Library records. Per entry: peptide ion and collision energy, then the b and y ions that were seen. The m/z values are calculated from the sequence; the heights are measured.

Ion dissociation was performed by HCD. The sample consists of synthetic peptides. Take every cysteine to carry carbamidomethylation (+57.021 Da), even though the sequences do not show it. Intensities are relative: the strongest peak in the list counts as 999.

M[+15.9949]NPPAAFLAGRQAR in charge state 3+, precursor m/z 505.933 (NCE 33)
175.119/49 y1;246.156/4 y2;262.086/105 b2;329.691/3 y6++;359.138/16 b3;374.215/7 y3;
386.233/4 y7++;459.767/19 y8++;495.286/50 y9++;530.804/89 y10++;579.331/774 y11++;587.337/7 y5;
627.857/999 y12++;658.374/9 y6;684.878/75 y13++;771.458/6 y7;918.527/2 y8;989.564/3 y9;
1060.601/4 y10;1157.654/5 y11

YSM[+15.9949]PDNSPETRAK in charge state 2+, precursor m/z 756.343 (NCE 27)
147.113/18 y1;398.138/329 b3;475.299/105 y4;557.778/329 y10++;610.218/70 b5;631.296/335 y11++;
674.812/158 y12++;701.394/205 y6;788.426/90 y7;811.293/25 b7;902.469/212 y8;1114.549/999 y10

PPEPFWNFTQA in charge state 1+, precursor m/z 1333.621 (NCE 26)
324.155/209 b3;568.277/408 b5;754.356/641 b6;868.399/396 b7;1010.473/999 y8;1015.467/457 b8;
1116.515/478 b9;1236.568/328 y10;1244.573/442 b10

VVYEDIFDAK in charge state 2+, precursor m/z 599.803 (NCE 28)
147.113/159 y1;199.144/241 b2;218.150/64 y2;333.177/58 y3;480.245/79 y4;500.735/81 y8++;
593.329/56 y5;708.356/182 y6;837.399/227 y7;1000.462/999 y8;1099.531/108 y9

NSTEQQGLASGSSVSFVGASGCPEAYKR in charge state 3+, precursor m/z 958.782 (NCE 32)
175.119/264 y1;202.082/289 b2;303.130/94 b3;303.214/95 y2;382.208/83 y6++;432.173/130 b4;
462.224/27 y7++;466.277/115 y3;534.251/55 y9++;537.314/153 y4;560.231/60 b5;569.769/38 y10++;
598.280/113 y11++;647.814/58 y12++;666.357/41 y5;688.290/70 b6;721.348/33 y13++;745.311/39 b7;
763.410/460 y6;764.864/56 y14++;814.398/26 y15++;857.914/22 y16++;923.440/88 y7;929.432/46 b9;
929.941/50 y18++;973.457/92 y19++;980.462/286 y8;1008.976/125 y20++;1016.464/20 b10;1065.518/19 y21++;
1067.494/373 y9;1094.029/133 y22++;1138.531/176 y10;1158.058/64 y23++;1195.552/999 y11;1294.621/327 y12;
1441.689/181 y13;1528.721/284 y14;1714.822/34 y16;1945.907/22 y19

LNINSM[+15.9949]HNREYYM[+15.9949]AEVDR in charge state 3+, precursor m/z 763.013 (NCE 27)
175.119/395 y1;228.134/999 b2;341.218/146 b3;389.214/79 y3;589.294/227 y5;613.291/180 b10++;
674.304/176 y10++;694.822/231 b11++;731.325/265 y11++;736.329/632 y6;776.354/139 b12++;799.854/282 y12++;
873.372/188 y13++;885.390/341 b14++;899.393/135 y7;916.888/384 y14++;949.912/145 b15++;973.910/864 y15++;
1030.452/518 y16++;1056.959/214 b17++;1087.473/161 y17++

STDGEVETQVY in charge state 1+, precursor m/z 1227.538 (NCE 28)
182.081/99 y1;189.087/33 b2;281.150/90 y2;304.114/72 b3;361.135/92 b4;409.208/109 y3;
490.178/999 b5;510.256/128 y4;589.246/914 b6;639.298/85 y5;718.289/759 b7;738.367/53 y6;
819.337/469 b8;947.395/745 b9;1046.464/751 b10

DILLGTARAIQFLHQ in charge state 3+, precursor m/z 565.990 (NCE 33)
147.076/131 y1;229.118/999 b2;284.135/589 y2;336.677/1 y5++;342.202/452 b3;397.219/65 y3;
420.751/1 b8++;455.286/24 b4;506.788/9 y8++;512.308/4 b5;542.307/33 y9++;544.288/41 y4;
592.830/63 y10++;621.341/845 y11++;672.346/25 y5;677.883/597 y12++;734.425/573 y13++;785.430/4 y6;
856.468/6 y7;911.531/6 b9

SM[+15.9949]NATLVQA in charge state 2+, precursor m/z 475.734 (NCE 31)
218.114/762 y2;235.075/434 b2;349.118/486 b3;420.155/472 b4;521.202/462 b5;634.286/999 b6